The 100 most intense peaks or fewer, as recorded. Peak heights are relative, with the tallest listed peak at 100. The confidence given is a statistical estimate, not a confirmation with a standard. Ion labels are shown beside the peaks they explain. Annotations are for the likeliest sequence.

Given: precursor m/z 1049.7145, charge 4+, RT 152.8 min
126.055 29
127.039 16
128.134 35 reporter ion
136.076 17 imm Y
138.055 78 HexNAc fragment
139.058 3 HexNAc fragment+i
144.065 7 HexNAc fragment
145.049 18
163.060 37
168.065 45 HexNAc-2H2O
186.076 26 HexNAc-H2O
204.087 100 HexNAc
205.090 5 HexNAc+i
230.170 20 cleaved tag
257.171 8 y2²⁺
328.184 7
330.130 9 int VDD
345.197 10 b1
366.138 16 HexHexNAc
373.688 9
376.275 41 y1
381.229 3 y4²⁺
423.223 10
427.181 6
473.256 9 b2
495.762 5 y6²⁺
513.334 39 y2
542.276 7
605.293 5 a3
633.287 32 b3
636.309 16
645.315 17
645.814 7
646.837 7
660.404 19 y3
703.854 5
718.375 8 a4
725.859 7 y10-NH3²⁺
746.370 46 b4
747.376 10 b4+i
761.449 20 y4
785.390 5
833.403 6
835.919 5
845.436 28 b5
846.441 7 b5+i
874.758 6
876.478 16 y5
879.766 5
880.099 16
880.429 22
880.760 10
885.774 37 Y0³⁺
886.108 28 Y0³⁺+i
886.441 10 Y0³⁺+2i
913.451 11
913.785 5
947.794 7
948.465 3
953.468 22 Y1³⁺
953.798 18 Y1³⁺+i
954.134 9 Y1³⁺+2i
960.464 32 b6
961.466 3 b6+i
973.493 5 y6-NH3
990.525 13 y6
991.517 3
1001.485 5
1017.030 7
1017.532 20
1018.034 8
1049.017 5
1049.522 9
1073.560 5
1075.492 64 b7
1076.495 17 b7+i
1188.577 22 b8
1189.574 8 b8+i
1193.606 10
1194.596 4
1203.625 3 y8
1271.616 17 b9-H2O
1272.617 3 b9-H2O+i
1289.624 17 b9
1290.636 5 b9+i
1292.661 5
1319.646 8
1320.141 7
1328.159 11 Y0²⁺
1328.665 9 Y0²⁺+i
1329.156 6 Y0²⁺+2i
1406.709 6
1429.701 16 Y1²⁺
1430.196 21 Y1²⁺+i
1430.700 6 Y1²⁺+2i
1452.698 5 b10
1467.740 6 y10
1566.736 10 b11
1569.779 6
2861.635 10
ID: [TMT6plex]-DQC[Carbamidomethyl]IVDDITYNVN[Glycan:HexNAc2Hex7]DTFHK[TMT6plex]
ID confidence: 0.90
Modifications: a TMT 6/10/11-plex tag on the N-terminus, carbamidomethylation on C3, an N-glycan of composition HexNAc2Hex7 on N13 and a TMT 6/10/11-plex tag on K18 | Molecular formula: C168[13C]8H277N29[15N]2O83S | Precursor error: -1.2 ppm | Explained intensity: 73% | Bonds covered: 17 of 17 | Taxon: Homo sapiens | Order not fixed by the main ion series: none

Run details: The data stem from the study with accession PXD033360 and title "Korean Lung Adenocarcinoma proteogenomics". Sampled organism(s): Homo sapiens. Sample conditions: material: lung tissue; clinical group: never-smoker lung adenocarcinoma without EGFR or ALK alteration; extract: tryptic peptides, high-pH reversed-phase fraction, global proteome; fraction: 23. The protein sample was treated with trypsin for digestion. Precursors were fragmented using HCD; instrument: Q Exactive.